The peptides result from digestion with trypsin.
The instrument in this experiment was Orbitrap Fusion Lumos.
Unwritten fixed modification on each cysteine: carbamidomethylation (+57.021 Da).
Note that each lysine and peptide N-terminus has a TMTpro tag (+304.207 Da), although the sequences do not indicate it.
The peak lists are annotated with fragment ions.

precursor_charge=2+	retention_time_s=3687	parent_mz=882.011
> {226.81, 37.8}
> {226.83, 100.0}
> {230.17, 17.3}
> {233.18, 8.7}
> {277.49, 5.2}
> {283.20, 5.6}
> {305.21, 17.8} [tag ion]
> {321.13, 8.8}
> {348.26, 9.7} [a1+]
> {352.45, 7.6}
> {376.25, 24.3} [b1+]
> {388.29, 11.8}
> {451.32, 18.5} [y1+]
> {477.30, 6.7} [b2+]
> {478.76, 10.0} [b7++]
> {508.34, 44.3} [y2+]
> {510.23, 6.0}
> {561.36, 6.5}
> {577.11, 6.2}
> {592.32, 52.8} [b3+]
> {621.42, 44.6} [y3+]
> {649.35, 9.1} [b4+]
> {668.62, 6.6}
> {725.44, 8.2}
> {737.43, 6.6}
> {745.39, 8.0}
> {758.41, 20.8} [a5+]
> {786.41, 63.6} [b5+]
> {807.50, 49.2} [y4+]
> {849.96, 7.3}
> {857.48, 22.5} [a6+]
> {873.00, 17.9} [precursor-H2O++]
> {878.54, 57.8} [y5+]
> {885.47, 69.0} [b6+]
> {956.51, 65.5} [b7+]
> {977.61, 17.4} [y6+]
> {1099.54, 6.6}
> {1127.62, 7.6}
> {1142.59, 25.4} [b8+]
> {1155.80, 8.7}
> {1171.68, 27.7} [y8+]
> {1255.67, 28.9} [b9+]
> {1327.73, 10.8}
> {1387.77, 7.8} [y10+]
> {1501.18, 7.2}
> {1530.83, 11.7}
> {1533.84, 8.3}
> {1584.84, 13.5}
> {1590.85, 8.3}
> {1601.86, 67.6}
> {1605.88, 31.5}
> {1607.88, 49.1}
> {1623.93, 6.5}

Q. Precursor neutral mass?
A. 1762.007 Da; that is (m/z − 1.00728) times 2.

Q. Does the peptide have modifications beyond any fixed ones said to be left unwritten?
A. No modifications to list.

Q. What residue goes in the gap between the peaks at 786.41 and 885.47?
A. For a gap of 99.06, the match is valine (V), with residue mass 99.07.

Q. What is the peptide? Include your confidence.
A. ATDGHVAWLGK 99%

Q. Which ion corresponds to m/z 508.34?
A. m/z 508.34 = y2+; the last 2 residues (GK), charge 1+.

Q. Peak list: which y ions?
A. y1, y2, y3, y4, y5, y6, y8 and y10.